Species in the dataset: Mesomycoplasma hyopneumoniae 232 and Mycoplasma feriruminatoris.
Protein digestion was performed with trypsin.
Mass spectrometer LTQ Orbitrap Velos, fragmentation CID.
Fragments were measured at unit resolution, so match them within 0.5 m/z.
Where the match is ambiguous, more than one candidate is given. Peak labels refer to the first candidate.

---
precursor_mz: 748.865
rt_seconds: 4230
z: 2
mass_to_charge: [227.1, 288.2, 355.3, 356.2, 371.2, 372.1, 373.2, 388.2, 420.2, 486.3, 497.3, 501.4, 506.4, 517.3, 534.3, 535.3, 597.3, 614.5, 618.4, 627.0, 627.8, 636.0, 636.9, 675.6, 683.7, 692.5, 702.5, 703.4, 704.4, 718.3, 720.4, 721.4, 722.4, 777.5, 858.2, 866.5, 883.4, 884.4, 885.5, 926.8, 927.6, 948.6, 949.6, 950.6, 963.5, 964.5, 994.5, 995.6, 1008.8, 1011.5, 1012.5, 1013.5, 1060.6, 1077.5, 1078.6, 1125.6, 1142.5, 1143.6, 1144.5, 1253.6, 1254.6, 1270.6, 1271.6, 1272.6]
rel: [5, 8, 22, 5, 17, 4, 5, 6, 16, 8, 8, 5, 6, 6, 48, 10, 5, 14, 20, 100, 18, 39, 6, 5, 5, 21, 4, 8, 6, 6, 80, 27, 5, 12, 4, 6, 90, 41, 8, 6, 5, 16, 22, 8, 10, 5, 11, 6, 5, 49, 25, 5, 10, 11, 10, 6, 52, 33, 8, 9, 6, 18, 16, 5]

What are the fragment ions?
| m/z | ion |
|---|---|
| 227.1 | b2 |
| 355.3 | b3 |
| 356.2 | b3 iso1 |
| 420.2 | y4 |
| 486.3 | b4 |
| 497.3 | y8-H2O++ |
| 506.4 | y8++ |
| 517.3 | y5-NH3 |
| 534.3 | y5 |
| 535.3 | y5 iso1 |
| 597.3 | b5-NH3 |
| 614.5 | b5 |
| 627.0 | y10-H2O++ |
| 636.0 | y10++ |
| 692.5 | y11++ |
| 702.5 | y6-H2O |
| 703.4 | y6-NH3 |
| 720.4 | y6 |
| 721.4 | y6 iso1 |
| 777.5 | b6 |
| 866.5 | y7-NH3 |
| 883.4 | y7 |
| 884.4 | y7 iso1 |
| 963.5 | b7 |
| 964.5 | b7 iso1 |
| 994.5 | y8-NH3 |
| 995.6 | y8-NH3 iso1 |
| 1011.5 | y8 |
| 1012.5 | y8 iso1 |
| 1060.6 | b8-NH3 |
| 1077.5 | b8 |
| 1125.6 | y9-NH3 |
| 1142.5 | y9 |
| 1143.6 | y9 iso1 |
| 1253.6 | y10-NH3 |
| 1254.6 | y10-NH3 iso1 |
| 1270.6 | y10 |
| 1271.6 | y10 iso1 |

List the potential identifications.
{"ILQMQYWNGSEK": "99%"}

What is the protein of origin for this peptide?
Pyruvate dehydrogenase E1 component subunit alpha (pdhA, Q601D7, Mesomycoplasma hyopneumoniae), residues 121 to 132.

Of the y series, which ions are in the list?
y4, y5, y6, y7, y8, y9, y10 and y11.